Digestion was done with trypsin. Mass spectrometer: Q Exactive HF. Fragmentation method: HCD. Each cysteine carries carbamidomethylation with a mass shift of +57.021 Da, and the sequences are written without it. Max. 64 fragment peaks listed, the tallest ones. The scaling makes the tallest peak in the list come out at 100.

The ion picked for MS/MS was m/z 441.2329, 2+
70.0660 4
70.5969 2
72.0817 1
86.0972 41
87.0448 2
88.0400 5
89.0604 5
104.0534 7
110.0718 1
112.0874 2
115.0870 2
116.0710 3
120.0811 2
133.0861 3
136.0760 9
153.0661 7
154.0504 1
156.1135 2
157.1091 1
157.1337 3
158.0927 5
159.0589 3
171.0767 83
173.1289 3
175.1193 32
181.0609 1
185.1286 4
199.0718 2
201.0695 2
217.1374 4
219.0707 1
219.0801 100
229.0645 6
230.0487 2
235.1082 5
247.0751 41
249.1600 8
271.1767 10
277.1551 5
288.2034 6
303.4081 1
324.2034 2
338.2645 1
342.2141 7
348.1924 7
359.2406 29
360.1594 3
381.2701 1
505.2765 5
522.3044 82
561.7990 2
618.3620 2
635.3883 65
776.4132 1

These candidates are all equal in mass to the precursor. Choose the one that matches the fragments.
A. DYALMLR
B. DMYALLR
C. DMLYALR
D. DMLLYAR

C fits best. Count the b and y ions that match: 2 for A, 4 for B, 7 for C and 5 for D.

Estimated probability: 0.99
Marked peaks: 219.0801 is a2 | 522.3044 is y4 | 635.3883 is y5 | 86.0972 is immonium L/I | 247.0751 is b2 | 175.1193 is y1 | 359.2406 is y3 | 271.1767 is y2-NH3 | 136.0760 is immonium Y | 249.1600 is internal LY-CO | 104.0534 is immonium M | 348.1924 is internal LYA | 342.2141 is y3-NH3 | 288.2034 is y2 | 229.0645 is b2-H2O | 277.1551 is internal LY | 158.0927 is y1-NH3 | 235.1082 is internal YA | 88.0400 is a1 | 505.2765 is y4-NH3 | 185.1286 is internal AL | 360.1594 is b3 | 157.1337 is internal AL-CO | 112.0874 is immonium R-NH3 | 618.3620 is y5-NH3 | 157.1091 is y1-H2O